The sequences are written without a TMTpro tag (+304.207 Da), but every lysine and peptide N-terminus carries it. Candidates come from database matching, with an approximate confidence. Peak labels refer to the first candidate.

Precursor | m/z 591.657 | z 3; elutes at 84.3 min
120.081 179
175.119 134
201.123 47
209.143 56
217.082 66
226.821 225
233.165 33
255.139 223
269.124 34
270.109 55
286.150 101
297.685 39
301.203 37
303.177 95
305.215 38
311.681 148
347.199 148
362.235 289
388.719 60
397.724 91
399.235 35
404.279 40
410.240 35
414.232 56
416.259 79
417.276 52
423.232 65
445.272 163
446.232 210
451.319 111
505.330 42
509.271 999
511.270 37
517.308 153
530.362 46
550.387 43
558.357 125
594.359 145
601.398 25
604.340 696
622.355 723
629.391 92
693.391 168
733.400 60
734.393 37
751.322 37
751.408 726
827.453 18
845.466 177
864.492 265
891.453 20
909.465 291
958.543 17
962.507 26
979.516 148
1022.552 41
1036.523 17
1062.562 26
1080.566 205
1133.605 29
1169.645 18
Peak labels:
mz,ion
120.081,immonium F
175.119,y1
217.082,internal TD
286.150,y2-NH3
303.177,y2
305.215,tag ion
362.235,b1
399.235,y3-NH3
416.259,y3
445.272,b2-CH4SO
509.271,b2
517.308,y4
558.357,b3-CH4SO
594.359,a3
604.340,y5
622.355,b3
629.391,b4-CH4SO
693.391,b4
733.400,y6-H2O
751.408,y6
845.466,b6-CH4SO
864.492,y7
891.453,b6-H2O
909.465,b6
979.516,y8
1022.552,b7
1062.562,y9-H2O
1080.566,y9
Best candidate: GM(ox)LATDLFSTLQR
Match probability: 0.99
Other contenders: none
Monoisotopic mass: 1771.9463 Da; Share of listed intensity explained: 74%; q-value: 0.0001; Precursor neutral mass: 1771.949 Da; Order not fixed by the main ion series: none

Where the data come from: Protease for the digest: trypsin. Tandem mass spectra were obtained on Orbitrap Fusion Lumos.